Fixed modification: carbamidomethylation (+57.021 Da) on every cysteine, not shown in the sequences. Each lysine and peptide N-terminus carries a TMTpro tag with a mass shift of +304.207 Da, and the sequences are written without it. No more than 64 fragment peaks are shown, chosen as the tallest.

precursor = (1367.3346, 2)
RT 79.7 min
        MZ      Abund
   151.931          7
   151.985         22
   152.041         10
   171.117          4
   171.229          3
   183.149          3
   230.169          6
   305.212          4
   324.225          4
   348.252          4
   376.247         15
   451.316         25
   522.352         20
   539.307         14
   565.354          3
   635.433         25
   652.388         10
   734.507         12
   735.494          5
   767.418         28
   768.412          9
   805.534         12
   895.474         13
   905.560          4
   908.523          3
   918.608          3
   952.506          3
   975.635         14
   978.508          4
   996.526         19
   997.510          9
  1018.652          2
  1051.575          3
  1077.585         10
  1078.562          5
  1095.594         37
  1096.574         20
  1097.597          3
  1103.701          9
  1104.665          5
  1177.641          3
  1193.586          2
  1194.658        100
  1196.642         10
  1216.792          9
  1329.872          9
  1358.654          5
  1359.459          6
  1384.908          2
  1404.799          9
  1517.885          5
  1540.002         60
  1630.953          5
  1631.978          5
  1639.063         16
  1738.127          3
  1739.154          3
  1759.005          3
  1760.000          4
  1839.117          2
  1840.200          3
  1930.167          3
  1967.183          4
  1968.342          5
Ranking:
1. AYLDQTVVPILLQGLAVLAK, 99%
PTMs: only the fixed ones
Elemental formula: C116[13C]14H219N25[15N]4O33
Monoisotopic mass: 2732.6701 Da
Intensity explained: 74%
Bonds covered: 18 of 19
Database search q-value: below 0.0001
Protein match: Protein dpy-30 homolog (DPY30, Q9C005)
Observed mass: 2732.655 Da
Fragment matches: 451.316 y1 +K; 522.352 y2 +A; 635.433 y3 +L; 734.507 y4 +V; 805.534 y5 +A; 918.608 y6 +L; 975.635 y7 +G; 1103.701 y8 +Q; 1216.792 y9 +L; 1329.872 y10 +L; 1540.002 y12 +PI; 1639.063 y13 +V; 1738.127 y14 +V; 376.247 b1 +A; 539.307 b2 +Y; 652.388 b3 +L; 767.418 b4 +D; 895.474 b5 +Q; 996.526 b6 +T; 1095.594 b7 +V; 1194.658 b8 +V; 1404.799 b10 +PI; 1517.885 b11 +L; 1630.953 b12 +L; 1759.005 b13 +Q; 978.508 b6-H2O; 1077.585 b7-H2O; 1078.562 b7-NH3; 1177.641 b8-NH3; 348.252 a1; 324.225 int. PIL; 305.212 tag ion; 1760.000 b13 iso1

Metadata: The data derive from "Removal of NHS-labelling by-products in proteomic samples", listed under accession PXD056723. Species in the dataset: Homo sapiens and Bos taurus. The digest was prepared with trypsin. Acquisition details: instrument Orbitrap Ascend, fragmentation HCD.